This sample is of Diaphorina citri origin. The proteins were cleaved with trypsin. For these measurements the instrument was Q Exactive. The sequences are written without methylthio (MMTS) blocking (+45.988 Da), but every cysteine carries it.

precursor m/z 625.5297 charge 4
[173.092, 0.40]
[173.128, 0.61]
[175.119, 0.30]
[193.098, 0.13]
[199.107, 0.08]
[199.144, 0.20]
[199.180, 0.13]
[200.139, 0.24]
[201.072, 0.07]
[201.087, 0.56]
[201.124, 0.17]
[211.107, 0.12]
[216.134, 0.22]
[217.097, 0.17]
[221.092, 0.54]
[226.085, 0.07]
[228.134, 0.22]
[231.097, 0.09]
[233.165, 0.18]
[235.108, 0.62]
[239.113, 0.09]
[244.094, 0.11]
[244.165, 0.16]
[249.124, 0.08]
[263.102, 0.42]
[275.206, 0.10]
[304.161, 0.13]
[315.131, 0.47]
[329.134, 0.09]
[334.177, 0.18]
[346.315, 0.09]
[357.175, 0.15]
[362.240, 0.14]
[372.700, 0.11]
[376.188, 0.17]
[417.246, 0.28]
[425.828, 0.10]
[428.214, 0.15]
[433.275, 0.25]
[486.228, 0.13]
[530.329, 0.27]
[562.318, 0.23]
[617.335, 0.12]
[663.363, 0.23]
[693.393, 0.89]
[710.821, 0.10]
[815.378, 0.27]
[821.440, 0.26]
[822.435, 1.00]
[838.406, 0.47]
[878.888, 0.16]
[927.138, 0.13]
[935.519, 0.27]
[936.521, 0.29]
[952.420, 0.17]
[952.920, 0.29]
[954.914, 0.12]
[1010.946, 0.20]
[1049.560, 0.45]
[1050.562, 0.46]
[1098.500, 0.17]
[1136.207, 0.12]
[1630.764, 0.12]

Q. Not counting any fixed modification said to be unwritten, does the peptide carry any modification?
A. No.

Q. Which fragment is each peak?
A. 275.206: y2+ +KK, 362.240: y3+ +S, 433.275: y4+ +A, 562.318: y5+ +E, 663.363: y6+ +T, 821.440: y8+ +GT, 1098.500: y10+ +CQ, 878.888: y15++, 952.420: y16++ +F, 221.092: b2+ +YG, 334.177: b3+ +L, 193.098: a2+, 952.920: y16++ M+1

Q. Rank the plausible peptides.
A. YGLFDFEYTHQCQGTTEASKK
Match confidence: secure
Competing matches: none found
Probably mixed in: AENLEYLLER, charge 2, m/z 625.33; its peaks: 175.119: y1+, 201.087: b2+, 304.161: y2+, 315.131: b3+, 417.246: y3+, 428.214: b4+, 530.329: y4+, 693.393: y5+, 822.435: y6+, 935.519: y7+, 1049.560: y8+